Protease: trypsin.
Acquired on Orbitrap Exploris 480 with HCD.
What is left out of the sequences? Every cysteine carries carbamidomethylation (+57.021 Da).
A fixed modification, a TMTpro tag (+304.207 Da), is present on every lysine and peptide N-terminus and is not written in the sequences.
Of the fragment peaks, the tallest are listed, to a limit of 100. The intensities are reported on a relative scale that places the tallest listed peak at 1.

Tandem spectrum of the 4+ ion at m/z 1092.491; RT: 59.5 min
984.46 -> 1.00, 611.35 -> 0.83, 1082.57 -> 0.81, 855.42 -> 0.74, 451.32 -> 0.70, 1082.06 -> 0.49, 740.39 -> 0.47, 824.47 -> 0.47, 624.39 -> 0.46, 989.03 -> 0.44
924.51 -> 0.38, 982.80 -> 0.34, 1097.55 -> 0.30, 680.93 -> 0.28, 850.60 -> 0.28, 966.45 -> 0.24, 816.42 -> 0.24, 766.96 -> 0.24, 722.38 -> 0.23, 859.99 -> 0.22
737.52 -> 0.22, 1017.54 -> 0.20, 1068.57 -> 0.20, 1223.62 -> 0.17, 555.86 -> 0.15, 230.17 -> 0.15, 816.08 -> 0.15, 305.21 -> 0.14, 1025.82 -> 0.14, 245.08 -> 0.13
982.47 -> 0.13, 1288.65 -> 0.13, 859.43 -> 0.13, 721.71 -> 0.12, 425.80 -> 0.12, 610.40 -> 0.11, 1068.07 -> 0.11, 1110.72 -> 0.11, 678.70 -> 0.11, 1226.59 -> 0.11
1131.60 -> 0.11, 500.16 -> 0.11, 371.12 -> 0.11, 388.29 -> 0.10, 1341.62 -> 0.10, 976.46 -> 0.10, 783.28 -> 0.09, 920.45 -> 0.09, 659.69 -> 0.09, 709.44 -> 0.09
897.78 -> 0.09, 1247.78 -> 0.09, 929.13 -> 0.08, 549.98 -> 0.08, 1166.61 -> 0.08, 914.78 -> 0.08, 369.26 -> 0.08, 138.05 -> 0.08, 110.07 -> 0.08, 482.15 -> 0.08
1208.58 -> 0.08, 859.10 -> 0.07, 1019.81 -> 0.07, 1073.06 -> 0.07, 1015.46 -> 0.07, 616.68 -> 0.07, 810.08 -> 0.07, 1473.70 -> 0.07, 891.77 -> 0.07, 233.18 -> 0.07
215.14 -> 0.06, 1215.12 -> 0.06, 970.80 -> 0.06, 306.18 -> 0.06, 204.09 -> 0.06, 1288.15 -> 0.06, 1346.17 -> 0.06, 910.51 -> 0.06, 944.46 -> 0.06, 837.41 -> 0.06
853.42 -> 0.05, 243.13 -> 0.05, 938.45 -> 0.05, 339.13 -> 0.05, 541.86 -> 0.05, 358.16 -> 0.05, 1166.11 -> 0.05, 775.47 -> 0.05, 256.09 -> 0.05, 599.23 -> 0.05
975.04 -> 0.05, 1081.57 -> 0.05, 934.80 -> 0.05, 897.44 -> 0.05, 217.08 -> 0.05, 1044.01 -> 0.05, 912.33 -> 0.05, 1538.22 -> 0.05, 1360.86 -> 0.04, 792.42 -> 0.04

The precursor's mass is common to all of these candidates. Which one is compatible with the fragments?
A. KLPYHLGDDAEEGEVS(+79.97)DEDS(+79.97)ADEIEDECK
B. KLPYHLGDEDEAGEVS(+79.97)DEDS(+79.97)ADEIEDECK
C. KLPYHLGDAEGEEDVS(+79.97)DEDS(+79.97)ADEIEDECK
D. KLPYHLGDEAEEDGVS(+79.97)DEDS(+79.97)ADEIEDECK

Final answer: A, KLPYHLGDDAEEGEVS(+79.97)DEDS(+79.97)ADEIEDECK. b and y ions matched: 33 for A, 30 for B, 26 for C and 26 for D.

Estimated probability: 99%
Fragment matches:
451.32 → y1
611.35 → y2
306.18 → y2^2
740.39 → y3
855.42 → y4
984.46 → y5
1097.55 → y6
1226.59 → y7
1341.62 → y8
737.52 → b1
369.26 → b1^2
850.60 → b2
425.80 → b2^2
1110.72 → b4
555.86 → b4^2
1247.78 → b5
624.39 → b5^2
1360.86 → b6
680.93 → b6^2
709.44 → b7^2
766.96 → b8^2
824.47 → b9^2
549.98 → b9^3
859.99 → b10^2
924.51 → b11^2
616.68 → b11^3
989.03 → b12^2
659.69 → b12^3
1017.54 → b13^2
678.70 → b13^3
1082.06 → b14^2
721.71 → b14^3
1131.60 → b15^2
722.38 → y3-18
837.41 → y4-18
966.45 → y5-18
1208.58 → y7-18
1073.06 → b14-18^2
1166.11 → b16-98^2
1223.62 → b17-98^2
1288.15 → b18-98^2
215.14 → internal-EI-28
217.08 → internal-DE-28
243.13 → internal-EI
245.08 → internal-DE
358.16 → internal-DEI
110.07 → Imm-H
305.21 → intact tag
1082.57 → b14^2 13C
1166.61 → b16-98^2 13C
1288.65 → b18-98^2 13C